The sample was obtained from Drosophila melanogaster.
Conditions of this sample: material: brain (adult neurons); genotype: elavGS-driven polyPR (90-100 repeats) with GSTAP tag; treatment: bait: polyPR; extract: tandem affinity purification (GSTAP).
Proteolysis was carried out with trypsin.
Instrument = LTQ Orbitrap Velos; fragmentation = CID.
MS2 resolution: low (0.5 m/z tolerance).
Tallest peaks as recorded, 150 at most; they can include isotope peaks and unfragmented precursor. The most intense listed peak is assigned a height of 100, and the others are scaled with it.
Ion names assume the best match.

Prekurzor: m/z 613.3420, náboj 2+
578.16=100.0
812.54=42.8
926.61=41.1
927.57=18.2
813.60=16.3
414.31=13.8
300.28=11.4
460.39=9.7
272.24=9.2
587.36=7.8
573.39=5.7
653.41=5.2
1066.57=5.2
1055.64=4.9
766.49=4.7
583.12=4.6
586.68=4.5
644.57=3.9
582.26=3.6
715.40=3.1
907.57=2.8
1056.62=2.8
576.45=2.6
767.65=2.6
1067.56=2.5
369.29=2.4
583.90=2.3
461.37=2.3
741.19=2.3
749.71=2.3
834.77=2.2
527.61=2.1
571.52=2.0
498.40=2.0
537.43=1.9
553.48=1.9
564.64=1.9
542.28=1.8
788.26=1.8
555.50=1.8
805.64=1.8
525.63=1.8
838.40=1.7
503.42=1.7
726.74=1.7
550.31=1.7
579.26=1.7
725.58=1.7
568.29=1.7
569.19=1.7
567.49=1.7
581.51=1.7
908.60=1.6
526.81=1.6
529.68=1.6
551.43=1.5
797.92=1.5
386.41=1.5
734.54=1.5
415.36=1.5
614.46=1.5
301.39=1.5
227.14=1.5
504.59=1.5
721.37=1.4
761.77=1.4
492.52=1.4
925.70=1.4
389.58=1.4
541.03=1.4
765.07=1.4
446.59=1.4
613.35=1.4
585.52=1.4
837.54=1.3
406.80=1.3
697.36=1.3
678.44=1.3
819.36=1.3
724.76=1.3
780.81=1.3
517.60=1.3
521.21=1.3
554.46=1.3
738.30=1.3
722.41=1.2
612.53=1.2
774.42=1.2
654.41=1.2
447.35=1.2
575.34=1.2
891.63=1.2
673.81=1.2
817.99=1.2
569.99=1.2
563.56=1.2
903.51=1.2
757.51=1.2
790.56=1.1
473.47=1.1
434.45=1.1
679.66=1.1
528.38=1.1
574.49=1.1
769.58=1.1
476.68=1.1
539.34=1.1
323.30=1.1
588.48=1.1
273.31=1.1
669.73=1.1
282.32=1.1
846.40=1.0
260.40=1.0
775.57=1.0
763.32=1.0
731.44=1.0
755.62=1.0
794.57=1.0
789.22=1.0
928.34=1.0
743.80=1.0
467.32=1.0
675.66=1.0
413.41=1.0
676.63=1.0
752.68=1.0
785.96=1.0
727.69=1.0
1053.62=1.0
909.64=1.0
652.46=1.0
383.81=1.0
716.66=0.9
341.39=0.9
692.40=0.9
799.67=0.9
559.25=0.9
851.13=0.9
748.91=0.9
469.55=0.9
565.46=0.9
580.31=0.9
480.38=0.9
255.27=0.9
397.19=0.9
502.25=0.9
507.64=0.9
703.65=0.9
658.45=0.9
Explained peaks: 460.39 = y4, 573.39 = y5 +I, 644.57 = y6 +A, 715.40 = y7 +A, 812.54 = y8 +P, 926.61 = y9 +N, 1055.64 = y10 +E, 300.28 = b2 +(cam)-IE, 414.31 = b3 +N, 582.26 = b5 +PA, 653.41 = b6 +A, 766.49 = b7 +I, 272.24 = a2, 415.36 = b3 isotope, 461.37 = y4 isotope, 574.49 = y5 isotope, 654.41 = b6 isotope, 767.65 = b7 isotope, 813.60 = y8 isotope, 927.57 = y9 isotope, 1056.62 = y10 isotope
Top candidate: (cam)-IENPAAIAELK [85%]
Formula: C54H92N14O18
Theoretical neutral mass: 1224.6714 Da
Mass error: -1.6 ppm
Matched intensity: 42%